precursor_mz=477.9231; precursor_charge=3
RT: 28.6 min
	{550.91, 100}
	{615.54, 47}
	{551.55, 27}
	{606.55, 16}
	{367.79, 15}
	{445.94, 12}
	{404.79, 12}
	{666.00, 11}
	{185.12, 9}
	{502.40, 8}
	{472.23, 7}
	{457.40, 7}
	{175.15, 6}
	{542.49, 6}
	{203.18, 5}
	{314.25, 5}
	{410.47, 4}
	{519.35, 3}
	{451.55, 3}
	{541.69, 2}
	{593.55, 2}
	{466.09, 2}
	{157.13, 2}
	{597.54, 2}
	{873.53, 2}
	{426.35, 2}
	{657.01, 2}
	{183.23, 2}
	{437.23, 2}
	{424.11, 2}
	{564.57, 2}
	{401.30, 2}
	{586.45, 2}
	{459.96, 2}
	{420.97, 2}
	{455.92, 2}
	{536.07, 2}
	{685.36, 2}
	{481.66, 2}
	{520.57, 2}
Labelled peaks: y10²⁺ = 550.91, y11²⁺ = 615.54, y11-H2O²⁺ = 606.55, y10³⁺ = 367.79, y8²⁺ = 445.94, y11-H2O³⁺ = 404.79, y12²⁺ = 666.00, b2-H2O = 185.12, y9²⁺ or y4-NH3 = 502.40, prec-H2O³⁺ = 472.23, b9²⁺ = 457.40, b2 = 203.18, b3-H2O = 314.25, y7²⁺ = 410.47, y4 = 519.35, y1-H2O = 157.13, y8-NH3 = 873.53, y12-H2O²⁺ = 657.01
Peptide call: TTEPIAGKDRTSR (prob. 0.99)
Modifications: none | Elemental formula: C58H102N20O22 | Monoisotopic mass: 1430.7478 Da | Error: -0.2 ppm | Share of listed intensity explained: 78% | Cleavages seen: 6 of 12 | From protein: PALM2-AKAP2 fusion protein isoform X1 (PALM2AKAP2, A0A6J0TGT0) | Protein positions: 151-163 | Taxon: Pogona vitticeps | Order not fixed by the main ion series: P4-I5, G7-D9, R10-R13

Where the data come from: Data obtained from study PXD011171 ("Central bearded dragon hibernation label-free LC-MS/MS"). The origin of the sample is Pogona vitticeps. The enzyme used for digestion was trypsin. Instrument = Orbitrap Fusion Lumos. Fragment masses are of low resolution, good to about 0.5 m/z.